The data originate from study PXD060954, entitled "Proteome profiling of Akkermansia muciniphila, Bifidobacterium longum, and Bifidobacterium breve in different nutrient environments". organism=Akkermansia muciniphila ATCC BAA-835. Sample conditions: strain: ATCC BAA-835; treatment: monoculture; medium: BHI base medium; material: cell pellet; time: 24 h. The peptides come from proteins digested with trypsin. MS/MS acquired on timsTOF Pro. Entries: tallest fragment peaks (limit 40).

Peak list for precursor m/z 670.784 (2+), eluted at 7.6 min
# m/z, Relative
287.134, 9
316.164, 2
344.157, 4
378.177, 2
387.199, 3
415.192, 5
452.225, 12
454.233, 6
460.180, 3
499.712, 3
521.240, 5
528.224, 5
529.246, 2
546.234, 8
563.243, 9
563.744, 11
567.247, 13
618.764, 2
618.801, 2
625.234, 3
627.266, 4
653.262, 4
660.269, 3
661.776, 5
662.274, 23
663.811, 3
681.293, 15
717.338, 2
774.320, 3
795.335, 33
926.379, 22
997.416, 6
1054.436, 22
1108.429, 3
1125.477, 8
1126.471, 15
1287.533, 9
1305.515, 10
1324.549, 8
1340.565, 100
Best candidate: SQAGAMNNN(+0.98)GYGR (confidence 99%)
Modifications: deamidation on N9 | Bonds covered: 9 of 12 | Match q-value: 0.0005 | Protein: Glucose-1-phosphate thymidylyltransferase (Amuc_0208, B2UMA3) | Location: 268-280 | Organism: Akkermansia muciniphila | Observed mass: 1339.553 Da | Order not shown by the fragments: G10-R13
Labelled peaks: 452.225 = y4; 567.247 = y5; 681.293 = y6; 795.335 = y7; 926.379 = y8; 997.416 = y9; 1054.436 = y10; 1125.477 = y11; 563.243 = y11^2; 627.266 = y12^2; 287.134 = b3; 344.157 = b4; 415.192 = b5; 546.234 = b6; 660.269 = b7; 774.320 = b8; 378.177 = y3-NH3; 1108.429 = y11-NH3; 618.764 = y12-NH3^2; 528.224 = b6-H2O; 316.164 = a4; 387.199 = a5; 661.776 = precursor-H2O^2; 662.274 = precursor-NH3^2; 1340.565 = precursor; 563.744 = y11^2 M+1